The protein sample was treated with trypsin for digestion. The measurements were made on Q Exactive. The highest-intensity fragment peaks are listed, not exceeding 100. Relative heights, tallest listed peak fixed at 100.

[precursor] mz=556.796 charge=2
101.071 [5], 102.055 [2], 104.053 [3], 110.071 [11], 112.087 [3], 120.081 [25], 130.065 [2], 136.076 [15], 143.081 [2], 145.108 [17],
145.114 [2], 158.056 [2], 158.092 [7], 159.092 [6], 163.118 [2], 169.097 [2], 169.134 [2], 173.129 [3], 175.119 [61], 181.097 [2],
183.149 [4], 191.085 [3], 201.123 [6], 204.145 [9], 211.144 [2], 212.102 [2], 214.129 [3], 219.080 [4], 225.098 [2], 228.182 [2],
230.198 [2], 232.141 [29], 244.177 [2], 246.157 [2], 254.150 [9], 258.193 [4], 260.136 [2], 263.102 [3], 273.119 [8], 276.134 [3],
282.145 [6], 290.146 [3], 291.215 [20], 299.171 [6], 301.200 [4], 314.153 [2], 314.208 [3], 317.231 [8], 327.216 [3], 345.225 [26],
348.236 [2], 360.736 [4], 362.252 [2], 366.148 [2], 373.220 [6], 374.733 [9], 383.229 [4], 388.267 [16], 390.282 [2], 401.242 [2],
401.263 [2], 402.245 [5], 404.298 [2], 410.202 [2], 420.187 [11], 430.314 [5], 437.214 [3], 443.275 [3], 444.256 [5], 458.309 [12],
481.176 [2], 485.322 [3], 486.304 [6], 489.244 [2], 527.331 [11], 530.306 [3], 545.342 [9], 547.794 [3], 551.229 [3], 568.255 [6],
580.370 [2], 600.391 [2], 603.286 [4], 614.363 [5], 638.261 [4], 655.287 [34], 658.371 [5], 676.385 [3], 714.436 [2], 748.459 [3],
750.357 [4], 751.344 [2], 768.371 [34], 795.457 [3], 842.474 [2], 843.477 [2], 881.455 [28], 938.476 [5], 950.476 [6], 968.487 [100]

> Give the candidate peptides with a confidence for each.
(itraq4)-SIISMFDR 0.99

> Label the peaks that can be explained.
175.119 y1+
655.287 y5+
768.371 y6+
232.141 b1+
881.455 y7+
345.225 b2+
120.081 imm. F
145.108 intact tag
458.309 b3+
420.187 y3-NH3+
527.331 b4-H2O+
204.145 a1+
545.342 b4+
273.119 y2-NH3+
317.231 a2+
158.092 y1-NH3+
201.123 internal-IS
568.255 y4+
938.476 b7+
658.371 b5-H2O+
430.314 a3+
638.261 y5-NH3+
219.080 internal-SM
750.357 y6-H2O+
547.794 parent-H2O++
437.214 y3+
327.216 b2-H2O+
173.129 internal-IS-CO
263.102 internal-FD
104.053 imm. M
314.208 internal-IIS
551.229 y4-NH3+
112.087 imm. R-NH3
676.385 b5+
191.085 internal-SM-CO
290.146 y2+
751.344 y6-NH3+
366.148 internal-SMF
481.176 internal-SMFD

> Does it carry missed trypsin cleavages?
None.